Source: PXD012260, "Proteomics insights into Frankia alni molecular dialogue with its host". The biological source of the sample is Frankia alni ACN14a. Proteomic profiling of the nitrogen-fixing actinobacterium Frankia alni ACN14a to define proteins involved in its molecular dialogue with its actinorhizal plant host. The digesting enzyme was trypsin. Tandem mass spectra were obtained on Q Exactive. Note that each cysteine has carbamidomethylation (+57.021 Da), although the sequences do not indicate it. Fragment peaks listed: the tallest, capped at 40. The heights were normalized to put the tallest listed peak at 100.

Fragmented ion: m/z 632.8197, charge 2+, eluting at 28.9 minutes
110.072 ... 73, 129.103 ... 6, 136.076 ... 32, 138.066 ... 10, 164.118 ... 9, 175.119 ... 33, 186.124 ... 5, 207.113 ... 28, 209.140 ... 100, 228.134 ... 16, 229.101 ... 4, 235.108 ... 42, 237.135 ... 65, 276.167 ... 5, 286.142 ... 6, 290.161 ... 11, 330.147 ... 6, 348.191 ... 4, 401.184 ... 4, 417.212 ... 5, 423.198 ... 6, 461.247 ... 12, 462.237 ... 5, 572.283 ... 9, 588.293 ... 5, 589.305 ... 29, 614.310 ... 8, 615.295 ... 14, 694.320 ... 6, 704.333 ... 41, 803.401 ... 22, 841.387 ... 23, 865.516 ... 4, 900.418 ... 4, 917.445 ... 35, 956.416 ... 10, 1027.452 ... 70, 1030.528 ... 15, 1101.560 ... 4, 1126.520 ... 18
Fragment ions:
m/z 136.076: imm(Y)
m/z 175.119: y1
m/z 207.113: a2
m/z 235.108: b2
m/z 276.167: y2
m/z 348.191: b3
m/z 461.247: y4
m/z 462.237: b4
m/z 572.283: y5-NH3
m/z 589.305: y5
m/z 704.333: y6
m/z 803.401: y7
m/z 900.418: y8-NH3
m/z 917.445: y8
m/z 1030.528: y9
m/z 1101.560: y10
Sequence: YALNVDQGQTR (99%)
Modifications: none
Calculated mass: 1263.6208 Da
Precursor mass error: +3.2 ppm
Explained intensity: 40%
From protein: GntR-family transcriptional regulator (FRAAL3126, Q0RL35)
Location: 187-197
Neutral mass: 1263.625 Da
Probably mixed in: HVADFSAMTER (2+), giving b2 237.135, b4 423.198, y6 694.320, y7 841.387, y8 956.416, y9 1027.452, y10 1126.520